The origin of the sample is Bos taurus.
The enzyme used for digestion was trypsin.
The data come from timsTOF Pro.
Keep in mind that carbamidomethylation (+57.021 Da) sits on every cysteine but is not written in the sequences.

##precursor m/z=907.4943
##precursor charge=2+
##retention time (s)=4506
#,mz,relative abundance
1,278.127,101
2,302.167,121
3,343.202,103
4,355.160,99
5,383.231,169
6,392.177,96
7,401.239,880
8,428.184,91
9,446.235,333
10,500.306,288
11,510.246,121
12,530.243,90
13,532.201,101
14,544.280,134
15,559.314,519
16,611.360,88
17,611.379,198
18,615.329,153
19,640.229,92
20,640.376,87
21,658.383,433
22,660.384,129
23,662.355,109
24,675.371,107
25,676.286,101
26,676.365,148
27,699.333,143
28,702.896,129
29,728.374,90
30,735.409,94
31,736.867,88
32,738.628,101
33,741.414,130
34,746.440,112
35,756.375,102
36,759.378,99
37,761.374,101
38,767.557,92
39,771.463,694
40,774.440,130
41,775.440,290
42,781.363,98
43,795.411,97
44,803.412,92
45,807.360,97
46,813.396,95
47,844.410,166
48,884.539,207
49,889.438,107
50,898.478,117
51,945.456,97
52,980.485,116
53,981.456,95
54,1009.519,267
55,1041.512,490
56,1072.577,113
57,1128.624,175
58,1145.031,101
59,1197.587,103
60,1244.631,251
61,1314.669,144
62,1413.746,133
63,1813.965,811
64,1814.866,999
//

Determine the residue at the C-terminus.
Lysine, written K.

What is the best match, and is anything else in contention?
#1 LSTVVDADEIIVLNQGK (99%)

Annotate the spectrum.
446.235 y4 | 559.314 y5 +L | 658.383 y6 +V | 771.463 y7 +I | 884.539 y8 +I | 1128.624 y10 +DE | 1314.669 y12 +DA | 1413.746 y13 +V | 302.167 b3 +LST | 401.239 b4 +V | 500.306 b5 +V | 615.329 b6 +D | 383.231 b4-18 | 898.478 precursor-18^2 | 1813.965 precursor

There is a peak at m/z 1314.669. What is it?
For m/z 1314.669, the assignment is y12: the last 12 residues (DADEIIVLNQGK), charge 1+.

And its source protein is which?
Iron-sulfur clusters transporter ABCB7, mitochondrial (ABCB7, E1BPL3), residues 667 to 683.

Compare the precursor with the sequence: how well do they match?
Compared with the calculated m/z (907.4989), the error amounts to -5.1 ppm.